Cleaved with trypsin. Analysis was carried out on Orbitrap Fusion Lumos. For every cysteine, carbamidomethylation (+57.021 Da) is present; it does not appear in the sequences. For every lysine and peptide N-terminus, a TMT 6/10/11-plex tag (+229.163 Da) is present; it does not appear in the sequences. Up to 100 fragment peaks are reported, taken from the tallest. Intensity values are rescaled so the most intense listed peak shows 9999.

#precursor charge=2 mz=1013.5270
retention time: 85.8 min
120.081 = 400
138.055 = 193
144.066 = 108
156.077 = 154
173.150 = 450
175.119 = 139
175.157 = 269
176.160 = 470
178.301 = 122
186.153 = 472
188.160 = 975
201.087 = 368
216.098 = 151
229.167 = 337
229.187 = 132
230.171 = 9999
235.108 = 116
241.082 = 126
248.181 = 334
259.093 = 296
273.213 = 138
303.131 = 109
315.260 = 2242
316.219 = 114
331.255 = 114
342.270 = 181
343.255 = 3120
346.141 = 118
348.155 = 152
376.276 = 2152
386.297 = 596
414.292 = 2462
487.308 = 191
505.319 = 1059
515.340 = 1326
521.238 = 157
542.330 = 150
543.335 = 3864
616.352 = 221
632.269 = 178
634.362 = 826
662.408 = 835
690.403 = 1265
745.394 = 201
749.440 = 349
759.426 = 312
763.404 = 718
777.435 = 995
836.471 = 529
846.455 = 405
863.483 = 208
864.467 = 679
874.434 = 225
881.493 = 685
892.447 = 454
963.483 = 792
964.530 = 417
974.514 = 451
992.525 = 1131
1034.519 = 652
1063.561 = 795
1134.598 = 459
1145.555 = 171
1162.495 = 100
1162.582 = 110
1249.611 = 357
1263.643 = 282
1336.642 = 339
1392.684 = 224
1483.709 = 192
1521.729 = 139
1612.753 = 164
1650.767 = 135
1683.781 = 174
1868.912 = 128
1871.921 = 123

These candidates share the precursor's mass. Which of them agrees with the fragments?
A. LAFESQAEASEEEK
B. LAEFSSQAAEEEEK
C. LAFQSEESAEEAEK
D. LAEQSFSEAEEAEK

B
Per candidate, the matched b and y ions number 16 for A, 26 for B, 10 for C and 12 for D.

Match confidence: 99%
What each peak is: 376.276 y(1), 505.319 y(2), 634.362 y(3), 763.404 y(4), 892.447 y(5), 963.483 y(6), 1034.519 y(7), 1162.582 y(8), 1249.611 y(9), 1336.642 y(10), 1483.709 y(11), 1612.753 y(12), 1683.781 y(13), 343.255 b(1), 414.292 b(2), 543.335 b(3), 690.403 b(4), 777.435 b(5), 864.467 b(6), 992.525 b(7), 1063.561 b(8), 1134.598 b(9), 1263.643 b(10), 1392.684 b(11), 1521.729 b(12), 1650.767 b(13), 487.308 y(2)-H2O, 616.352 y(3)-H2O, 745.394 y(4)-H2O, 874.434 y(5)-H2O, 1145.555 y(8)-NH3, 759.426 b(5)-H2O, 846.455 b(6)-H2O, 974.514 b(7)-H2O, 315.260 a(1), 386.297 a(2), 515.340 a(3), 662.408 a(4), 749.440 a(5), 836.471 a(6), 964.530 a(7), 201.087 int. AE, 216.098 int. SQ, 235.108 int. FS, 241.082 int. EE-H2O, 259.093 int. EE, 303.131 int. SSQ, 348.155 int. AEF, 120.081 immonium F, 230.171 tag ion